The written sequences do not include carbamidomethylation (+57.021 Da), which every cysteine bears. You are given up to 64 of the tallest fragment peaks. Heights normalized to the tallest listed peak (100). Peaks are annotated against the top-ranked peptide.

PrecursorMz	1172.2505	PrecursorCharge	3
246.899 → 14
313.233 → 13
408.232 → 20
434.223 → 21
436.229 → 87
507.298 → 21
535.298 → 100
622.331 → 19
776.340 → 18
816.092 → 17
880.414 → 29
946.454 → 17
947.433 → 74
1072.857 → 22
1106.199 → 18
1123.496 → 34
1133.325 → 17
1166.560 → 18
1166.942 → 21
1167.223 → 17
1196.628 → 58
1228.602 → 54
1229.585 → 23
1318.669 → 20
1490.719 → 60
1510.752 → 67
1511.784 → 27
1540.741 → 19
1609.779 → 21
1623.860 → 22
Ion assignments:
- 434.223: y4
- 947.433: y9
- 1228.602: y12 +PAL
- 1510.752: y15 +GPK
- 1623.860: y16 +L
- 1196.628: y23^2
- 1490.719: y29^2
- 1072.857: y31^3 +HV
- 436.229: b4
- 535.298: b5 +V
- 622.331: b6 +S
- 880.414: b8 +EE
- 1123.496: b11 +GGE
- 776.340: b15^2
- 946.454: b18^2 +LQV
- 408.232: a4
- 1166.560: parent-NH3^3
Match: AQVHVSEEGGEPEAMLQVLGPKPALPEGTEDTAK
ID confidence: strong
Modified residues: none
Mass error: -0.0 ppm
Share of listed intensity explained: 74%
Bond coverage: 12 of 33
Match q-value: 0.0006
Species: Mus musculus
Neutral mass: 3513.730 Da
Order not shown by the fragments: A1-V3, G9-E11, P12-M15, L16-V18, G20-K22, P23-L25, P26-E30, D31-K34

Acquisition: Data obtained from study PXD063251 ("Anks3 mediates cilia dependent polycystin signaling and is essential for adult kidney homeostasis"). The sample is from Mus musculus. Sample details: strain: Pkd1 flox/flox; Pax8rtTA; TetOCre; material: primary kidney cell culture; extract: anti-Anks3 immunoprecipitate, 75 kDa gel band. The protease here was trypsin. Note that the instrument was Q Exactive Plus.